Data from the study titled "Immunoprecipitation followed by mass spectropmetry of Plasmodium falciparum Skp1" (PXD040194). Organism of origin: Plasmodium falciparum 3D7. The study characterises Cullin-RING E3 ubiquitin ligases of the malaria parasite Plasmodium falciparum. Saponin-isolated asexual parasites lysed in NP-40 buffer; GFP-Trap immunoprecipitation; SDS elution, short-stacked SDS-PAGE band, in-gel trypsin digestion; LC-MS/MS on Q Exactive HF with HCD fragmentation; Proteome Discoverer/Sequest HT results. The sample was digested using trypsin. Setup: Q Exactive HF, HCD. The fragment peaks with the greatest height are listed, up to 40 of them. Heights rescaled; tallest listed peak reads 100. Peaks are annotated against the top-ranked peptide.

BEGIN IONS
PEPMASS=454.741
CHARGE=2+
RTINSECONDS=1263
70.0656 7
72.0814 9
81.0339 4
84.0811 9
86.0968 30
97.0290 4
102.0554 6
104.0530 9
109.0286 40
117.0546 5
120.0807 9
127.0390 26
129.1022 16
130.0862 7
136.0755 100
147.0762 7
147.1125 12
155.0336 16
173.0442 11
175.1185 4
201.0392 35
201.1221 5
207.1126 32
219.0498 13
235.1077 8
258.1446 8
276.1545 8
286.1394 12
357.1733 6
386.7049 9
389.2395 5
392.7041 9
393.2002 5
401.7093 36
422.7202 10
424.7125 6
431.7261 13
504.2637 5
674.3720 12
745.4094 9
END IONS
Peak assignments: 136.08 = Y immonium, 207.11 = a2, 86.10 = L/I immonium, 129.10 = y1-H2O, 286.14 = int. GID, 147.11 = y1, 674.37 = y6, 84.08 = K-NH3 immonium, 745.41 = y7, 258.14 = y2-H2O, 276.15 = y2, 235.11 = b2, 130.09 = y1-NH3, 102.06 = E immonium, 504.26 = y4, 389.24 = y3
First choice: YAGIDIEK 0.99
PTMs: none
Formula: C41H65N9O14
Theoretical neutral mass: 907.4651 Da
Intensity explained: 49%
Source protein: CCT-beta (PF3D7_0306800, O97247)
Protein positions: 477-484
Observed mass: 907.467 Da